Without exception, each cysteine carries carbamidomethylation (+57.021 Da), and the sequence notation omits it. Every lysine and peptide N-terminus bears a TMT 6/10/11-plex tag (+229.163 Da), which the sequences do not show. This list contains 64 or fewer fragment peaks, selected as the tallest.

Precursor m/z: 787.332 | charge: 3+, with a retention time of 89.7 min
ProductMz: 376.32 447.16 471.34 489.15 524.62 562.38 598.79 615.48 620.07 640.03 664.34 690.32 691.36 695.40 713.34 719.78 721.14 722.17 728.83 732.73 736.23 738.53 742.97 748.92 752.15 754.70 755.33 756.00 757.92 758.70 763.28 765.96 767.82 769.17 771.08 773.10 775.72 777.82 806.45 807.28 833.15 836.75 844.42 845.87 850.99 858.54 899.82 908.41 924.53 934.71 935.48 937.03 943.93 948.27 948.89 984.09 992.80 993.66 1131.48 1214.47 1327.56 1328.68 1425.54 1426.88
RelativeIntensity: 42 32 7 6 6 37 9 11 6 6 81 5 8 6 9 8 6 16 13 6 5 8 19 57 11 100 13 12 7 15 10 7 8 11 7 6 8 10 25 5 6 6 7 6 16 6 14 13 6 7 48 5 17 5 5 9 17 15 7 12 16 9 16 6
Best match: ES[+79.9663]SDS[+79.9663]TNTTIEDEDAK, very low, 20%; else ES[+79.9663]SDST[+79.9663]NTTIEDEDAK, very low, 20%; else ES[+79.9663]SDSTNT[+79.9663]TIEDEDAK, very low, 15%; else ES[+79.9663]SDSTNTT[+79.9663]IEDEDAK, very low, 10%; else anything else, very low, 35%
Too few site-determining ions to place the modification firmly.
Interpreted peaks (top candidate): {"754.70": "prec-H3PO4+++", "664.34": "b(10)-H3PO4++", "935.48": "y(6)+", "376.32": "y(1)+", "562.38": "y(3)+", "447.16": "y(2)+", "806.45": "y(5)+", "943.93": "b(15)-H3PO4++", "1425.54": "b(10)+", "1327.56": "b(10)-H3PO4+", "850.99": "b(13)-H3PO4++", "899.82": "b(13)++", "728.83": "b(11)-H3PO4++", "908.41": "b(14)-H3PO4++", "1214.47": "b(9)-H3PO4+", "777.82": "b(11)++", "1328.68": "b(10)-H3PO4+ isotope", "713.34": "b(10)++", "984.09": "b(15)-H2O++", "691.36": "y(4)+", "767.82": "y(12)-H3PO4++", "807.28": "y(5)+ isotope"}

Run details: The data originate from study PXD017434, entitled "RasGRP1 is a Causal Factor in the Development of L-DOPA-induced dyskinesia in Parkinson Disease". The sample material stems from Mus musculus. Recorded for this sample: material: striatum; treatment: L-DOPA; extract: phosphopeptide enrichment (Fe-NTA). Enzyme used for proteolysis: trypsin. Data were collected with CID fragmentation on Orbitrap Fusion. The fragment scans are low resolution (about ±0.5 m/z).